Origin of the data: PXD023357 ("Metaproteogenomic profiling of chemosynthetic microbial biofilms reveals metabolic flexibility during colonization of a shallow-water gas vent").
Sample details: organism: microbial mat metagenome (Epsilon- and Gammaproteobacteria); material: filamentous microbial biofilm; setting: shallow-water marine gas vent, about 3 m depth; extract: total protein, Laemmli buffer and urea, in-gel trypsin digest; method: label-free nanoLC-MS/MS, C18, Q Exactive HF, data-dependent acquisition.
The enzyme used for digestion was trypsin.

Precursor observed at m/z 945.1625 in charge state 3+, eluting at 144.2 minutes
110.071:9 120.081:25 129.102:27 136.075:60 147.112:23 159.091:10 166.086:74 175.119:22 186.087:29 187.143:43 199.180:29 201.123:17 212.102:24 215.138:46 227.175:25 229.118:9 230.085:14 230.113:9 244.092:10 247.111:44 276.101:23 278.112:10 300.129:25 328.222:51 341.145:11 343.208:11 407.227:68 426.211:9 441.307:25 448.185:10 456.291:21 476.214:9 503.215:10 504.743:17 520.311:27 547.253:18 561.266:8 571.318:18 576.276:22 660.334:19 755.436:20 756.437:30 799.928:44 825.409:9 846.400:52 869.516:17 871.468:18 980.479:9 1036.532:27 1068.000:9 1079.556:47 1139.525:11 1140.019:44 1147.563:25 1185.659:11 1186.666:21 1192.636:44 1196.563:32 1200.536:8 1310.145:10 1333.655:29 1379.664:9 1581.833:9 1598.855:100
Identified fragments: 147.112 [y1], 407.227 [y3], 520.311 [y4], 756.437 [y6], 869.516 [y7], 1598.855 [y13], 799.928 [y13(2+)], 247.111 [b2], 476.214 [b4], 547.253 [b5], 660.334 [b6], 129.102 [y1-H2O], 1581.833 [y13-NH3], 300.129 [int(NAN)], 341.145 [int(PNE)], 448.185 [int(M[+15.9949]QTA)], 110.071 [imm(H)], 120.081 [imm(F)], 136.075 [imm(Y)]
Assignment: VM[+15.9949]QTALYNANIPNEFEILHVLPYK (confidence 0.90)
Mods: oxidation on M2
Chemical formula: C131H201N31O37S
Calculated monoisotopic mass: 2832.4520 Da
Explained intensity: 36%
Bonds covered: 10 of 23
Precursor neutral mass: 2832.466 Da
Residues whose order the peaks leave open: V1-M2, Q3-T4, Y7-I11, P12-I17, H19-V20, P22-Y23